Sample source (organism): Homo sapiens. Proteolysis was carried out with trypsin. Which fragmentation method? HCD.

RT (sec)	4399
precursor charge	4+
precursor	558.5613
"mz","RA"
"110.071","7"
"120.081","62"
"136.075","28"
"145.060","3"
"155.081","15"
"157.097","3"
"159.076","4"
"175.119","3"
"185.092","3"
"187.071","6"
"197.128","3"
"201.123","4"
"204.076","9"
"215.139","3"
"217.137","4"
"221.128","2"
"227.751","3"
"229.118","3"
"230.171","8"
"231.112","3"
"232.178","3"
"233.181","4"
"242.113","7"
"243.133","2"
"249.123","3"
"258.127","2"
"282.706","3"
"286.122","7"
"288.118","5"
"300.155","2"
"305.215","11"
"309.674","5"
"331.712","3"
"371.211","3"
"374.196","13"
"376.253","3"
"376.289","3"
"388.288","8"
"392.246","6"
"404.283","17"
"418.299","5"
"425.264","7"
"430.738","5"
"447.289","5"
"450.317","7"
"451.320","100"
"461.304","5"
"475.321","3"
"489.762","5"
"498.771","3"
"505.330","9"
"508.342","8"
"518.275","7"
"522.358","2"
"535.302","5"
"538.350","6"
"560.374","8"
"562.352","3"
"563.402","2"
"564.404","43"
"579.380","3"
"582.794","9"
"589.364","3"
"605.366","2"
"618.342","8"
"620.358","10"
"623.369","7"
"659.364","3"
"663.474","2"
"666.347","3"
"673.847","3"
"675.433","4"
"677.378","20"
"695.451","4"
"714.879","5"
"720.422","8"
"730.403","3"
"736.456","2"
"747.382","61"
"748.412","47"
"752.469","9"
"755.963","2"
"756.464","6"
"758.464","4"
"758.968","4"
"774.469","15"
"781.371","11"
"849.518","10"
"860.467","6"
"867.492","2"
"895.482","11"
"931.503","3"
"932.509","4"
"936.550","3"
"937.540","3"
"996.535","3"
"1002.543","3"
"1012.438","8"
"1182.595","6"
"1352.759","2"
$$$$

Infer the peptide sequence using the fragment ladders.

The 4+ precursor ion, m/z 558.5613, has neutral mass 2230.216 Da.

Here is the y series, read from the C-terminus and starting from water plus a proton (19.018):
y1 451.320: +432.302 = K(+304.21)
y2 564.404: +113.084 = L/I
y3 695.451: +131.047 = M
y4 752.469: +57.018 = G
y5 849.518: +97.049 = P
y6 936.550: +87.032 = S
Interval from the last y ion to the full peptide (MH+): 1294.67 = a gap (residues unknown)

Series: b; read from: N-terminus; start: a proton (1.007):
b1 404.283: +403.276 = V with the terminal +304.21
b2 505.330: +101.047 = T
b3 620.358: +115.028 = possibly D
b4 677.378: +57.020 = G
b5 748.412: +71.034 = A
b6 895.482: +147.070 = F
b7 996.535: +101.053 = T
b 1182.595: +186.060 = a gap, perhaps W, or A + D, or E + G

Across the two ladders, b 1182.595 to the complement of y 936.550: 113.09 = L/I

Combined: [TMTpro]-VT{115.028}GAFT{186.060}LSPGMLK[TMTpro]. These steps give only the mass of each gap. L is written for L/I.

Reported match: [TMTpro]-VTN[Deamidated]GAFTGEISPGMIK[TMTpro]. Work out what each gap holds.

- N[Deamidated]: calculated 115.027, observed 115.028
- GE: calculated 186.064, observed 186.060
Calculated mass 2230.216 Da; observed 2230.216 Da.

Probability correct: 99%
Fragment ions: Imm-F (120.081) | int(PG) (155.081) | int(SP-CO) (157.097) | int(TG) (159.076) | int(SP) (185.092) | int(GE) (187.071) | int(IS) (201.123) | int(EI-CO) (215.139) | int(FT-CO) (221.128) | int(FT-H2O) (231.112) | int(SPG) (242.113) | int(EI) (243.133) | int(FT) (249.123) | y(2)++ (282.706) | int(PGM) (286.122) | int(TGE) (288.118) | int(GEI) (300.155) | tag ion (305.215) | a(1) (376.289) | b(1) (404.283) | y(5)++ (425.264) | y(1) (451.320) | b(2) (505.330) | y(2) (564.404) | b(3) (620.358) | b(4)-H2O (659.364) | b(4) (677.378) | y(3) (695.451) | a(5) (720.422) | b(5)-H2O (730.403) | b(5) (748.412) | y(4) (752.469) | y(5) (849.518) | a(6) (867.492) | b(6) (895.482) | y(6) (936.550) | b(7) (996.535) | b(9) (1182.595)